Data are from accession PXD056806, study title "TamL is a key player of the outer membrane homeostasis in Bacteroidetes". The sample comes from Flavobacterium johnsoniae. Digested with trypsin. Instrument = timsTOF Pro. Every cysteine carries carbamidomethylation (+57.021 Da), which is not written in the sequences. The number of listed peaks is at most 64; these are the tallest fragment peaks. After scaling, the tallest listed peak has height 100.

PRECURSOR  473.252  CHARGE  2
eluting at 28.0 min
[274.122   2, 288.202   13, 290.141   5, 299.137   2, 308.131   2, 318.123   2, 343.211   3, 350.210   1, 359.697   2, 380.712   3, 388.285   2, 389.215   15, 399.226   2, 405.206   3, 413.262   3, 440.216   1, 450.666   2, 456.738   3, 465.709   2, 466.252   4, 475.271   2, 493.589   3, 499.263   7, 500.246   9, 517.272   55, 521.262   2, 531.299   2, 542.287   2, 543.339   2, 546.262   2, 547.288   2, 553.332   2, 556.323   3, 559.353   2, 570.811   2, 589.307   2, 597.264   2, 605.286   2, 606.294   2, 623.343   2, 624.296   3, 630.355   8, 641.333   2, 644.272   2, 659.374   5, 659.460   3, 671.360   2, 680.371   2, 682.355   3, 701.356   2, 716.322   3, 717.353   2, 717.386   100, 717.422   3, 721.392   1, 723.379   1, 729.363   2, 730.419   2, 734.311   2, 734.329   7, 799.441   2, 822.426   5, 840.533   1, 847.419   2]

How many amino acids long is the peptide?
8 residues.

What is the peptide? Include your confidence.
* EVSLQVDR | confident, 99%

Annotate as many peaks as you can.
290.141 → y2+
389.215 → y3+
517.272 → y4+
630.355 → y5+
717.386 → y6+
499.263 → y4-H2O+
500.246 → y4-NH3+

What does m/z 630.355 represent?
That peak, m/z 630.355, is y5+: the last 5 residues (LQVDR), charge 1+.

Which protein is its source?
Glyceraldehyde-3-phosphate dehydrogenase (SAMN05444388_102659, A0A1M5JR67), residues 10 to 17; the same sequence is also encoded elsewhere (other genes: 1).

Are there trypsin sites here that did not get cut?
There are none.